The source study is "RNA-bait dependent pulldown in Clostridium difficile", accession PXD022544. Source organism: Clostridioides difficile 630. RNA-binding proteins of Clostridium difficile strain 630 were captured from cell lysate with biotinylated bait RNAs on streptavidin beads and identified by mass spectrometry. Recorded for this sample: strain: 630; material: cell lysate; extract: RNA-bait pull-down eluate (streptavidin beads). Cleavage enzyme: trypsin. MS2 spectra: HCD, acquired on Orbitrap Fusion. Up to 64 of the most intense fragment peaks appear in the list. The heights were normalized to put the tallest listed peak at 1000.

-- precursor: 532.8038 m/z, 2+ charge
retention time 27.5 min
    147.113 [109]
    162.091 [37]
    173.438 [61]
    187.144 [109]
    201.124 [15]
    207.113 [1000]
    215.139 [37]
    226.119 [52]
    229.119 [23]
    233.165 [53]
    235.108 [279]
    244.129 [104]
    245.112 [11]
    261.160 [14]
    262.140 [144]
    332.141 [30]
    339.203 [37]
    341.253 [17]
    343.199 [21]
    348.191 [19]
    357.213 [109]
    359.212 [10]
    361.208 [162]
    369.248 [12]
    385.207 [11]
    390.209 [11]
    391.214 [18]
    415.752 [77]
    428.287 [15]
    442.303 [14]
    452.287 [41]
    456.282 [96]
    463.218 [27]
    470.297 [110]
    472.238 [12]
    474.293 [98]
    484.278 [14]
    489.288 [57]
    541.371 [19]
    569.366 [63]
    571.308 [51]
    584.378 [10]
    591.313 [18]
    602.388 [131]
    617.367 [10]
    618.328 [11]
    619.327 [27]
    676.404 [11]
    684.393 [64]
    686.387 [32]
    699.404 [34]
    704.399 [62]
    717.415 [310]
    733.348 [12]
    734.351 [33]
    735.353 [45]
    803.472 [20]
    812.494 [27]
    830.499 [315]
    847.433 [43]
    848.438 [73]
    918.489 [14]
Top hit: SFIDKIVDK (almost certain, 99%)
Modifications: none; Calculated mass: 1063.5914 Da; Mass error: +1.6 ppm; Bonds covered: 8 of 8; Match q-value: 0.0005; Protein: Cell shape-determining protein MreB (mreB1, Q18CM0); Protein's organism: Clostridioides difficile; Measured neutral mass: 1063.593 Da; Order not fixed by the main ion series: none
Fragment ions: 147.113 -> y1, 201.124 -> internal ID-CO, 207.113 -> a2, 229.119 -> internal ID, 233.165 -> internal FI-CO, 235.108 -> b2, 244.129 -> y2-H2O, 245.112 -> y2-NH3, 261.160 -> internal FI, 262.140 -> y2, 341.253 -> internal KIV, 343.199 -> y3-H2O, 348.191 -> b3, 357.213 -> internal IDK, 359.212 -> y6^2, 361.208 -> y3, 415.752 -> y7^2, 456.282 -> y4-H2O, 463.218 -> b4, 470.297 -> internal IDKI, 474.293 -> y4, 489.288 -> y8^2, 584.378 -> y5-H2O, 591.313 -> b5, 602.388 -> y5, 676.404 -> a6, 686.387 -> b6-H2O, 699.404 -> y6-H2O, 704.399 -> b6, 717.415 -> y6, 803.472 -> b7, 812.494 -> y7-H2O, 830.499 -> y7, 918.489 -> b8